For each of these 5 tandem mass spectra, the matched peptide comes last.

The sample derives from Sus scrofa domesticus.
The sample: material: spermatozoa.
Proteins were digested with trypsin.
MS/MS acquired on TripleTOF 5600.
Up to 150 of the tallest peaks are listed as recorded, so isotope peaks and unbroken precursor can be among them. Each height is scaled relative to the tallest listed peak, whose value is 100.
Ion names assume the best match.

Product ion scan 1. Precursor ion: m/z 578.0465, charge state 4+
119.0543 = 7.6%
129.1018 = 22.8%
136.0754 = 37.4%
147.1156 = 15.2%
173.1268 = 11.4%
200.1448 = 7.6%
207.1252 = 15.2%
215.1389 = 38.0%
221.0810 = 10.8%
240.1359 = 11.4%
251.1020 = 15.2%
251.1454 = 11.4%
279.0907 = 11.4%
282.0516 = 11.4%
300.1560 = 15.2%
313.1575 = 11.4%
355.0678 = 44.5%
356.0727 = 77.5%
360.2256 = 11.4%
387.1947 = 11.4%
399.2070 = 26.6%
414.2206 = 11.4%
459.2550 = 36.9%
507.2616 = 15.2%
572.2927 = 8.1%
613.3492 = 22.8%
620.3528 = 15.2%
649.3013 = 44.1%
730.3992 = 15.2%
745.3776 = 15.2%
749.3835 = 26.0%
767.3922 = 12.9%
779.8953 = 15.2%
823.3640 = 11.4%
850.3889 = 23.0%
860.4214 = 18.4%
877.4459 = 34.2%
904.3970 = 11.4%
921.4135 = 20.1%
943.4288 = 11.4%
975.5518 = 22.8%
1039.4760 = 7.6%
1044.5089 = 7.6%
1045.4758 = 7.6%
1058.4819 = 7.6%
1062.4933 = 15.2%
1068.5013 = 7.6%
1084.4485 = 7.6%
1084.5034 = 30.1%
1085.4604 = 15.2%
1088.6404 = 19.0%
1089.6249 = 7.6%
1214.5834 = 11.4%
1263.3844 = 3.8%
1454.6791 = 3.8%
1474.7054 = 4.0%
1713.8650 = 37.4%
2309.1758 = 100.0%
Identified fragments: 129.10 y1-H2O | 136.08 imm. Y | 147.12 y1 | 399.21 b3 | 459.26 y4 | 613.35 y11^2 | 649.30 b5 | 730.40 y13^2 | 850.39 b7 | 904.40 b8-NH3 | 921.41 b8 | 975.55 y9 | 1068.50 y19-NH3^2 | 1088.64 y10 | 2309.18 precursor
Likeliest peptide: RQNYSSNAYHLSSTIKPNTK
Match probability: 0.90
Mods: none | Formula: C99H157N31O33 | Protein match: Testis specific 10 (TSGA10, A0A8D1HWX1)

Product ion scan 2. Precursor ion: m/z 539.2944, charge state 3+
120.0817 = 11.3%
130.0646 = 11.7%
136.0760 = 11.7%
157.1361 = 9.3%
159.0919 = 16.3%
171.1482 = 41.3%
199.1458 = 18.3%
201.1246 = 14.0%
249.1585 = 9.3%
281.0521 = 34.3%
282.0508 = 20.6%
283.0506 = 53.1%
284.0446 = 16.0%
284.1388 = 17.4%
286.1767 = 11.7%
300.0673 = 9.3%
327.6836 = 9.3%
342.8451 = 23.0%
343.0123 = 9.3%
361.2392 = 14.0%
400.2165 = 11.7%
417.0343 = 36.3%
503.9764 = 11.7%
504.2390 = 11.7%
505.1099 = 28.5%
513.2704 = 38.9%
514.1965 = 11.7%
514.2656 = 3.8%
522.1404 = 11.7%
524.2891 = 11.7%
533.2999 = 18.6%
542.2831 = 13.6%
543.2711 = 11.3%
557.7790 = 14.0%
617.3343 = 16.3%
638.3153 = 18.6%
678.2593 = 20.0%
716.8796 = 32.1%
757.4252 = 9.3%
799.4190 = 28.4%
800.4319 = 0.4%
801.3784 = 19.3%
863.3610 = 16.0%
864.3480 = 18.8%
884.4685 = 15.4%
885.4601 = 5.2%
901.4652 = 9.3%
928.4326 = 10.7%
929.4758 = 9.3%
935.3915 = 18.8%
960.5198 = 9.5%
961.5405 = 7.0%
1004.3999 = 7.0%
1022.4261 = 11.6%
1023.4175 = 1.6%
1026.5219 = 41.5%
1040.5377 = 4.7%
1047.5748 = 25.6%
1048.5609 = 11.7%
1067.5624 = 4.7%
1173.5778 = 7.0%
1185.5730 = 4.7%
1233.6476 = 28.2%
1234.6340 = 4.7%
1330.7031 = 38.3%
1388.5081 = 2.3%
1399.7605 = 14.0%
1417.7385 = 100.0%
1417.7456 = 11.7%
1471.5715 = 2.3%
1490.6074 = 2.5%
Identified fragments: 159.09 imm. W | 171.15 a2 | 199.15 b2 | 286.18 b3 | 524.29 y10^2 | 533.30 precursor-H2O^3 | 617.33 y11^2 | 1047.57 y10 | 1233.65 y11 | 1330.70 y12 | 1417.74 y13
Likeliest peptide: VVSPWSSEDAKGLIK
Match probability: 0.90
Mods: none | Formula: C73H118N18O23 | Protein match: Pyruvate dehydrogenase E1 component subunit beta (PDHB, A0A8D1B2N4)

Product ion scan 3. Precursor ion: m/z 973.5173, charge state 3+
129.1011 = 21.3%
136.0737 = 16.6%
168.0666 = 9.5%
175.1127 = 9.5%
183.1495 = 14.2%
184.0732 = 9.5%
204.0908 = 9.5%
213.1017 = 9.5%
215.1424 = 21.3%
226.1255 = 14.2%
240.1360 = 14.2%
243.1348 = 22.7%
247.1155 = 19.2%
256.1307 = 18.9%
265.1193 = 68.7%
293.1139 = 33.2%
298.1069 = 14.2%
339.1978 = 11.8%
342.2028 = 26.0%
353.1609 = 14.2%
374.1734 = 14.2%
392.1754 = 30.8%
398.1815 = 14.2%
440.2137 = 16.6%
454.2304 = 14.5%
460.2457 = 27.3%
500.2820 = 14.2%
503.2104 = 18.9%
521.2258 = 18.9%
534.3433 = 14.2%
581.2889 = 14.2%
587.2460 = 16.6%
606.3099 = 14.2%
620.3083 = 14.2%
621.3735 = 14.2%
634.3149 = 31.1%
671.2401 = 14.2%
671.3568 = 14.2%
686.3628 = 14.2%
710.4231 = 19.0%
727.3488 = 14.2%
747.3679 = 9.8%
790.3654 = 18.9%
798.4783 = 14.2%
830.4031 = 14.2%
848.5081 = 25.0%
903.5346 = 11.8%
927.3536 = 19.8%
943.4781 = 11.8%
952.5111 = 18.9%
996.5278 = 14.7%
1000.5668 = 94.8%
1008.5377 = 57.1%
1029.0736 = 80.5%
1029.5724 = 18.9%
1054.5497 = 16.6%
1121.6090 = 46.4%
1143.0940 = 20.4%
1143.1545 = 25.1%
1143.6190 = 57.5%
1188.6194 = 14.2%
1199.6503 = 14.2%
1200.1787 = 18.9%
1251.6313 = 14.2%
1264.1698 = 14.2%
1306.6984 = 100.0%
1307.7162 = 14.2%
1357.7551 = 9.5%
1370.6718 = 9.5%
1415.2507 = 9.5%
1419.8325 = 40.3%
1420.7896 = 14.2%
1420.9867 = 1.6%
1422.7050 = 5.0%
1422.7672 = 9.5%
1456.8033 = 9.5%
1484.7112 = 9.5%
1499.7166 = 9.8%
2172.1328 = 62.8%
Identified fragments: 136.07 imm. Y | 243.13 EL internal | 265.12 a2 | 293.11 b2 | 342.20 VEL internal | 374.17 b3-H2O | 392.18 b3 | 503.21 b4-H2O | 521.23 b4 | 534.34 y4 | 621.37 y5 | 634.31 b5 | 710.42 y13^2 | 848.51 y8 | 1000.57 y19^2 | 1008.54 y9 | 1029.07 y20^2 | 1029.57 y20^2 M+1 | 1121.61 y10 | 1199.65 y23^2 | 1264.17 y24^2 | 1419.83 y13 | 1499.72 b14 | 2172.13 y21
Likeliest peptide: EYVELLDGPPGSEIIGKIC[Carbamidomethyl]GGISLVFR
Match probability: 0.99
Mods: carbamidomethylation on C19 | Formula: C132H212N32O40S

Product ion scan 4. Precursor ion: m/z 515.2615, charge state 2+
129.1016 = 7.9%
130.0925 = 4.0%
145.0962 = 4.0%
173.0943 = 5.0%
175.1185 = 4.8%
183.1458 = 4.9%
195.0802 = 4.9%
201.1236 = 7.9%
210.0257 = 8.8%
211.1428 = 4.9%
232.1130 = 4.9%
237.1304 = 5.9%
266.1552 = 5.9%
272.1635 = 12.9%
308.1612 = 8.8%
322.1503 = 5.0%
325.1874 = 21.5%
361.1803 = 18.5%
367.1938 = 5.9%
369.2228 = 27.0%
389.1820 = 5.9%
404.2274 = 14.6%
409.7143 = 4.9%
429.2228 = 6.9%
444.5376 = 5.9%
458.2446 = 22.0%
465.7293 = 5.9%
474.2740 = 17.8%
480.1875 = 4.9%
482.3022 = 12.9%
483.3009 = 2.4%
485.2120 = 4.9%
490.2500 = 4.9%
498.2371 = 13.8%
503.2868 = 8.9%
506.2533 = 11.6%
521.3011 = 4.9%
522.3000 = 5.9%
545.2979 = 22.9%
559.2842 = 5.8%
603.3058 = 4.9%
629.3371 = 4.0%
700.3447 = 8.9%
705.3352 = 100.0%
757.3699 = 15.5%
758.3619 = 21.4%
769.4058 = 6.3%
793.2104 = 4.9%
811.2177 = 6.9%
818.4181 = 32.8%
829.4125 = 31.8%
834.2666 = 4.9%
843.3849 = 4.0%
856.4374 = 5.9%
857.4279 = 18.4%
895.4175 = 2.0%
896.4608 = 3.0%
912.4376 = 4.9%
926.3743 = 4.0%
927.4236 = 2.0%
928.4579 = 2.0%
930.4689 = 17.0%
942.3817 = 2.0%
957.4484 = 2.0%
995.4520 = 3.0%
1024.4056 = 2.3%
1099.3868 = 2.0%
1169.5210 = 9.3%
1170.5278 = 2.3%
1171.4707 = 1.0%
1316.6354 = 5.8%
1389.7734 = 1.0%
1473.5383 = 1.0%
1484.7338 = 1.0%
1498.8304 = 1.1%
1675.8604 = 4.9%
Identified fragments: 175.12 y1 | 195.08 b2-NH3 | 308.16 b3-NH3 | 325.19 b3 | 361.18 y3 | 409.71 y7^2 | 458.24 y8^2 | 474.27 y4 | 485.21 b4 | 506.25 precursor-H2O^2 | 545.30 y5 | 705.34 y6 | 818.42 y7
Likeliest peptide: NPIC[Carbamidomethyl]ALGER
Match probability: 0.99
Mods: carbamidomethylation on C4 | Formula: C42H72N14O14S

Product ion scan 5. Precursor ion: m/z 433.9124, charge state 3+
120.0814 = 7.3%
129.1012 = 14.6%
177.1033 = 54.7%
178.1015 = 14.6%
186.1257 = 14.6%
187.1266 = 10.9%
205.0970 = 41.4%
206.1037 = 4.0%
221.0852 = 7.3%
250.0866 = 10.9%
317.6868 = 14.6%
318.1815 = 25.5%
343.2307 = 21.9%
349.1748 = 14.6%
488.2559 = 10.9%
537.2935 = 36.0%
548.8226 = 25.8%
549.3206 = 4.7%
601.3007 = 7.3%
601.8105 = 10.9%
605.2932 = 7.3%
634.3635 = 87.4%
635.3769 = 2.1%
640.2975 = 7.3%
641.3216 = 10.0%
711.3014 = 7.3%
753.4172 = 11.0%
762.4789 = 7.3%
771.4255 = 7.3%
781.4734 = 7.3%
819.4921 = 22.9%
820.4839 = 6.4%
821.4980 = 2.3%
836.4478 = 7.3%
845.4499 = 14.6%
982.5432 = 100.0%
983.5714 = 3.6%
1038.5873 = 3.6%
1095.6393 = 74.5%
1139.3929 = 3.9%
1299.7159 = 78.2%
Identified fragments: 120.08 imm. F | 129.10 y1-H2O | 177.10 a2 | 205.10 b2 | 317.69 y6^2 | 318.18 b3 | 343.23 y3 | 634.36 y6 | 819.49 y8 | 982.54 y9 | 1095.64 y10 | 1299.72 precursor
Likeliest peptide: GFIYGKPGHPVK
Match probability: 0.90
Mods: none | Formula: C63H94N16O14 | Protein match: Zona pellucida binding protein 2 (ZPBP2, A0A8D0WSY1)